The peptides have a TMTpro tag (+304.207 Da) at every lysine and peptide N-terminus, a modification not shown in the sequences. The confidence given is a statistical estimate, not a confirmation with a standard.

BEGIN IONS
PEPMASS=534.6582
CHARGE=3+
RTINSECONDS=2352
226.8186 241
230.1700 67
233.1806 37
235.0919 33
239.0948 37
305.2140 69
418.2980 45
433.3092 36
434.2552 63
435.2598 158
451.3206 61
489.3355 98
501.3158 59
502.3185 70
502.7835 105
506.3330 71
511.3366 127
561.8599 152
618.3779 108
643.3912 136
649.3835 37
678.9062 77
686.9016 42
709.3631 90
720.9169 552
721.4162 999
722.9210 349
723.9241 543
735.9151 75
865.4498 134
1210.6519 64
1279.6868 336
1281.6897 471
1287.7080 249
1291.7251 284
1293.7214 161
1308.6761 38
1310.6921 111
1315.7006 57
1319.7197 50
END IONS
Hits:
#1 KGVGATYAAR (prob. 0.90)
Modifications: only the fixed ones | Elemental formula: C59[13C]14H122N16[15N]4O19 | Monoisotopic mass: 1600.9546 Da | Error: -1.2 ppm | Bond coverage: 6 of 9 | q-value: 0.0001 | Protein: Adventurous gliding motility protein U (B9G79_14345, A0A1Z3NB59)
Interpreted peaks:
whole tag	305.2140
b5^2	511.3366
b6^2	561.8599
b7^2	643.3912
b8^2	678.9062
y7	709.3631
y9	865.4498

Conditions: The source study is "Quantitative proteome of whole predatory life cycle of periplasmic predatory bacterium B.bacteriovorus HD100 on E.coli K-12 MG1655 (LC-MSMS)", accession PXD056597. Organism(s): Bdellovibrio bacteriovorus HD100. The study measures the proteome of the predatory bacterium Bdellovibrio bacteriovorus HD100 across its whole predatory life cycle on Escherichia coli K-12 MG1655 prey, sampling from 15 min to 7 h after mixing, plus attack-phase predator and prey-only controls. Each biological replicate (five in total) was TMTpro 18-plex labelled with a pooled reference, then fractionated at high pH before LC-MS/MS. Experimental condition: strain: HD100 and K-12 MG1655; material: cell pellet; genotype: wild type; medium: Ca/HEPES buffer. The proteins underwent trypsin digestion. The instrument in this experiment was Orbitrap Fusion Lumos.